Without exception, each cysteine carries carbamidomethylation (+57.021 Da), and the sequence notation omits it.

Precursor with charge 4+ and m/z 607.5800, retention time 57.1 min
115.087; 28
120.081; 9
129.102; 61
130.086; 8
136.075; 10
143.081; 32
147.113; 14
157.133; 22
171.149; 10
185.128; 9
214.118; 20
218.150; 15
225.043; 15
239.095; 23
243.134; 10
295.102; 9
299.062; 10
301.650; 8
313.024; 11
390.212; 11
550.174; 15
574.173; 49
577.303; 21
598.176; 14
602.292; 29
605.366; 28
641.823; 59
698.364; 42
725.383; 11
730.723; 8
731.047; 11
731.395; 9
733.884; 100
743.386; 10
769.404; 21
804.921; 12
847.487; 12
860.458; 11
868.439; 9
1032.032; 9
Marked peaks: 147.113 -> y(1) +K | 218.150 -> y(2) +A | 577.303 -> y(9)++ | 641.823 -> y(10)++ +E | 698.364 -> y(11)++ +L | 733.884 -> y(12)++ +A | 769.404 -> y(13)++ +A | 804.921 -> y(14)++ +A | 143.081 -> b(3)++ +(+42.01)-GKG | 129.102 -> y(1)-H2O | 130.086 -> y(1)-NH3 | 860.458 -> y(15)-NH3++ | 157.133 -> internal AL-CO | 185.128 -> internal AL | 214.118 -> internal AAA | 243.134 -> internal LE | 120.081 -> F immonium | 136.075 -> Y immonium
Putative peptide: (+42.01)-GKGYSRKAAALEFLNRFEEAK
Estimated confidence: probable
Formula: C109H171N31O32
Calculated mass: 2426.2706 Da
Precursor mass error: +8.3 ppm
Share of listed intensity explained: 58%
Bond coverage: 9 of 20
Species: Homo sapiens
Neutral mass: 2426.291 Da
Residues the ladder does not order: G1-G3, Y4-K7, F13-E19

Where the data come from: Species sampled: Homo sapiens. Acquired with HCD fragmentation.